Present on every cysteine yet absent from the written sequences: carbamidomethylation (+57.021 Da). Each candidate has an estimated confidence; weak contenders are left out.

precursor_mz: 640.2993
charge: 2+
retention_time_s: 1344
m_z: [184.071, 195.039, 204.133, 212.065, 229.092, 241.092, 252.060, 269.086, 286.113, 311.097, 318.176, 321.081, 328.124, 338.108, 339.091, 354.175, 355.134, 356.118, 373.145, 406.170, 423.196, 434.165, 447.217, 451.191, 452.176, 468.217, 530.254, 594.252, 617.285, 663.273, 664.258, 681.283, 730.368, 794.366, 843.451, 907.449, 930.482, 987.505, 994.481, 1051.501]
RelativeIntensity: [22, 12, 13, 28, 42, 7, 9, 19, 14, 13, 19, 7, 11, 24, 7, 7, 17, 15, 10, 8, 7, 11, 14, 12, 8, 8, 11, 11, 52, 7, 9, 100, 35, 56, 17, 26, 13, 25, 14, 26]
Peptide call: NNGSLISM[Oxidation]ENGK
Reliability: confident, 99%
Modifications: oxidation on M8; Theoretical neutral mass: 1278.5874 Da; Precursor error: -2.6 ppm; Bond coverage: 9 of 11; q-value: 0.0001; Source protein: Large ribosomal subunit assembly factor BipA (bipA, A5FA32); Position in protein: 480-491; Protein's organism: Flavobacterium johnsoniae
Fragment ions:
| m/z | ion |
|---|---|
| 204.133 | y2 |
| 212.065 | b2-NH3 |
| 229.092 | b2 |
| 269.086 | b3-NH3 |
| 286.113 | b3 |
| 318.176 | y3 |
| 355.134 | b4-H2O |
| 356.118 | b4-NH3 |
| 373.145 | b4 |
| 447.217 | y4 |
| 468.217 | b5-H2O |
| 530.254 | y5-CH4SO |
| 594.252 | y5 |
| 617.285 | y6-CH4SO |
| 663.273 | y6-H2O |
| 664.258 | y6-NH3 |
| 681.283 | y6 |
| 730.368 | y7-CH4SO |
| 794.366 | y7 |
| 843.451 | y8-CH4SO |
| 907.449 | y8 |
| 930.482 | y9-CH4SO |
| 987.505 | y10-CH4SO |
| 994.481 | y9 |
| 1051.501 | y10 |

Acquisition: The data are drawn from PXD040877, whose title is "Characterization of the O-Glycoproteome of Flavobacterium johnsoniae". The biological material was derived from Flavobacterium johnsoniae UW101. Proteolysis: trypsin. Note that the instrument was Orbitrap Fusion Lumos.